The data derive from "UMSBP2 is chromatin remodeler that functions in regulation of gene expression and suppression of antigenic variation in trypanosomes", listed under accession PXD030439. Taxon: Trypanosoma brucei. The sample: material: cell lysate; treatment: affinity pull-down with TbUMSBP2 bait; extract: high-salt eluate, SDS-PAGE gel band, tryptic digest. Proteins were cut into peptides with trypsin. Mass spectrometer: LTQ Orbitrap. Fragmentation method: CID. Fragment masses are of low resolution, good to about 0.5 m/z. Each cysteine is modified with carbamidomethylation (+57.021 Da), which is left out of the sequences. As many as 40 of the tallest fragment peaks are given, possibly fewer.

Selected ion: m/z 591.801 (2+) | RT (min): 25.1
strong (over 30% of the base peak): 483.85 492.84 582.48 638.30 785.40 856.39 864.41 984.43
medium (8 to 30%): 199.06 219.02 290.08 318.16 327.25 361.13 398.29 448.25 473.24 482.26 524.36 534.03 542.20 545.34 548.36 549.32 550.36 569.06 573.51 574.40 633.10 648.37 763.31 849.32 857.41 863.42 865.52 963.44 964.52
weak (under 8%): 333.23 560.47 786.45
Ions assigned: y8++ 492.84 | y8-H2O++ 483.85 | y7 856.39 | y6 785.40 | y8 984.43 | y5 638.30 | parent-H2O++ 582.48 | b3 327.25 | y3 361.13 | y4 524.36 | b4 398.29 | b5 545.34 | y9++ 542.20 | y2 290.08 | b2 199.06 | y7 iso1 857.41 | y6 iso1 786.45
ID: VVQAFNYADR (confidence 99%)
Formula: C53H79N15O16
Monoisotopic mass: 1181.5829 Da
Share of listed intensity explained: 64%
Bonds covered: 8 of 9
Residues the ladder does not order: D9-R10